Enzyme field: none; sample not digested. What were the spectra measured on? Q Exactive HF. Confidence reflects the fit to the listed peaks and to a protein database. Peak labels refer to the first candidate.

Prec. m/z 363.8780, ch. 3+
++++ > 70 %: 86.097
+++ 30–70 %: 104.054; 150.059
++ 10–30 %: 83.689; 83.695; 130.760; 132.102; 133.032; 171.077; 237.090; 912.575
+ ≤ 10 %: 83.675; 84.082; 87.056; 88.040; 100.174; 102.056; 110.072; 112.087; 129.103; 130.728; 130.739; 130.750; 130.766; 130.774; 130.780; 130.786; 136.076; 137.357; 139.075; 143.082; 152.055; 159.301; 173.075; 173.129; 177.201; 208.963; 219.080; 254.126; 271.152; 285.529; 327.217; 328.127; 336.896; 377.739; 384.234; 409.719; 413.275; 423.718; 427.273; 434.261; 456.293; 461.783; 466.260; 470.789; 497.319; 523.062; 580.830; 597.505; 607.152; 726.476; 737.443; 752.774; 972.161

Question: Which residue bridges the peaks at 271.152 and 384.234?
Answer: The peaks are 113.082 apart, matching leucine or isoleucine (L/I) with residue mass 113.084.

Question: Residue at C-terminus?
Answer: It is methionine (M).

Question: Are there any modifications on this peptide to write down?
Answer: None to report.

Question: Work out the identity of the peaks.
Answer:
86.097,imm. L/I
87.056,a1
104.054,imm. M
112.087,imm. R-NH3
150.059,y1
219.080,y2-H2O
237.090,y2
254.126,b2-NH3
271.152,b2
327.217,b5 2+
377.739,b6 2+
384.234,b3
427.273,b7 2+
461.783,b8-H2O 2+
470.789,b8 2+
497.319,b4
737.443,b6-NH3

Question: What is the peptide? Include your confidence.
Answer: NRLLRTVSM
Reliability: very high, 99%